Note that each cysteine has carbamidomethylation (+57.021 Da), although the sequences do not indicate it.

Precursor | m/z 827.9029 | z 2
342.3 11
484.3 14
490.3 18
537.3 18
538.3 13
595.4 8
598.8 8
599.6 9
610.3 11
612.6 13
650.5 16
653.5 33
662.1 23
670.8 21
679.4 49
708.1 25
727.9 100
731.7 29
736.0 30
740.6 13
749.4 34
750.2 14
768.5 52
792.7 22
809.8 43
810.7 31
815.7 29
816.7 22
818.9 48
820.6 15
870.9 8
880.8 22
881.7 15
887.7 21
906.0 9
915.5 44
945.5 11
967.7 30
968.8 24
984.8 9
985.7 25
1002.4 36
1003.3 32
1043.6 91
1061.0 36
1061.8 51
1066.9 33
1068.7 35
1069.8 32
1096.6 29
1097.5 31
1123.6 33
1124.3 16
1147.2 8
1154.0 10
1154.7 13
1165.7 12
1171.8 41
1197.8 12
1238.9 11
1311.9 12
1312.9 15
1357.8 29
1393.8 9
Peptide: ALIWQQFDYNNSR
Confidence: 0.99
Other possibilities: none close
Molecular formula: C75H107N21O22
Explained intensity: 34%
Bond coverage: 10 of 12
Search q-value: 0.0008
Source protein: RGD-containing lipoprotein (rlp, A0A0H3KA58)
Position in protein: 187-199
Taxon: Staphylococcus aureus
Precursor neutral mass: 1653.791 Da
Residues the ladder does not order: S12-R13
Fragment matches:
484.3  b4
490.3  y4
595.4  b5-NH3
612.6  b5
653.5  y5
679.4  y10²⁺
736.0  y11²⁺
740.6  b6
768.5  y6
792.7  y12²⁺
818.9  precursor-H2O²⁺
887.7  b7
915.5  y7
1043.6  y8
1165.7  b9
1171.8  y9
1357.8  y10
1393.8  b11

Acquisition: Taxon: Staphylococcus aureus subsp. aureus str. Newman. Experimental condition: strain: Newman; material: cells; medium: chemically defined medium without methionine; treatment: methionine addition after methionine deprivation; dose: 10 mM methionine. The peptides result from digestion with trypsin. The fragment scans are low resolution (about ±0.5 m/z).